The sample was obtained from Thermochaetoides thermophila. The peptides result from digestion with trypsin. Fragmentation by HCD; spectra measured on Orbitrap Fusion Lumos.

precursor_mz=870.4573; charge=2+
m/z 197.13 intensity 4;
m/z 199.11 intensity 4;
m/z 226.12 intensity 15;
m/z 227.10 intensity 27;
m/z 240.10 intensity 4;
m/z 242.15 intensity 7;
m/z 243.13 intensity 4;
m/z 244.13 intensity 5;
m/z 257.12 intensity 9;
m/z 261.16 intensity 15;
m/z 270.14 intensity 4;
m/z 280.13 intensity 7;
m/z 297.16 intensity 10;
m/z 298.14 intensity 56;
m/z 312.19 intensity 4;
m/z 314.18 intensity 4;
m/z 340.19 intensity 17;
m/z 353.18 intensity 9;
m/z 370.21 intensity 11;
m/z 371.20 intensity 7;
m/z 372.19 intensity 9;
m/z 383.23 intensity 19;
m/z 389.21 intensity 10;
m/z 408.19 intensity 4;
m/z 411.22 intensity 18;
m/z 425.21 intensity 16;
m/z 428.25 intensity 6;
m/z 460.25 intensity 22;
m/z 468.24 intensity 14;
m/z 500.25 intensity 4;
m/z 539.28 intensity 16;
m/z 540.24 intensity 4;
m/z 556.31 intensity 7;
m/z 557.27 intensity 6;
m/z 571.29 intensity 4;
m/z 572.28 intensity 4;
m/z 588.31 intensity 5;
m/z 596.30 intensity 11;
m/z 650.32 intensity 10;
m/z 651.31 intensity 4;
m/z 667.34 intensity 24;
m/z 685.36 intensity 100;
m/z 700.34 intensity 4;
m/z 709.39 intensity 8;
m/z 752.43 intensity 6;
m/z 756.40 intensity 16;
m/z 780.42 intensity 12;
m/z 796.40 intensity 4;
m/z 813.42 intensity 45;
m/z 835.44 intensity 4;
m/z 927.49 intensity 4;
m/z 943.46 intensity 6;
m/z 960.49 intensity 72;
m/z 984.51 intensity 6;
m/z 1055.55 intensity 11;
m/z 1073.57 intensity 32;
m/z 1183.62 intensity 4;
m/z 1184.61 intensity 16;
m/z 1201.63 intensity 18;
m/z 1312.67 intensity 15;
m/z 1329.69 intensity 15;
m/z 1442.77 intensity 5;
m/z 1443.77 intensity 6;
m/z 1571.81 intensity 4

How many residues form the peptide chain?
It has 16 residues.

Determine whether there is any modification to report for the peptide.
No, there is none to report.

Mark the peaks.
261.16: y2 +NK
389.21: y3 +Q
460.25: y4 +A
588.31: y5 +Q
685.36: y6 +P
756.40: y7 +A
813.42: y8 +G
960.49: y9 +F
1073.57: y10 +I
1201.63: y11 +Q
1329.69: y12 +Q
1442.77: y13 +I
1571.81: y14 +E
298.14: b3 +APE
411.22: b4 +I
539.28: b5 +Q
667.34: b6 +Q
780.42: b7 +I
927.49: b8 +F
984.51: b9 +G
1055.55: b10 +A
244.13: y2-NH3
371.20: y3-H2O
372.19: y3-NH3
571.29: y5-NH3
796.40: y8-NH3
943.46: y9-NH3
1184.61: y11-NH3
1312.67: y12-NH3
280.13: b3-H2O
650.32: b6-NH3
270.14: a3
383.23: a4
752.43: a7
199.11: internal-PE-CO
226.12: internal-PQ
227.10: internal-PE
242.15: internal-IQ
243.13: internal-EI
257.12: internal-QQ
297.16: internal-APQ
340.19: internal-PEI
370.21: internal-IQQ
425.21: internal-PQAQ
468.24: internal-PEIQ
596.30: internal-PEIQQ
709.39: internal-PEIQQI
1443.77: y13 isotope

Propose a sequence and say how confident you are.
APEIQQIFGAPQAQNK, probability 0.99

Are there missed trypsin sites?
Missed cleavages: none.

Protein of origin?
Mucoidy inhibitor-like protein (CTHT_0030960, G0S473, Chaetomium thermophilum), residues 463 to 478.

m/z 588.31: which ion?
The ion y5 gives the peak at m/z 588.31; it corresponds to the last 5 residues (QAQNK), charge 1+.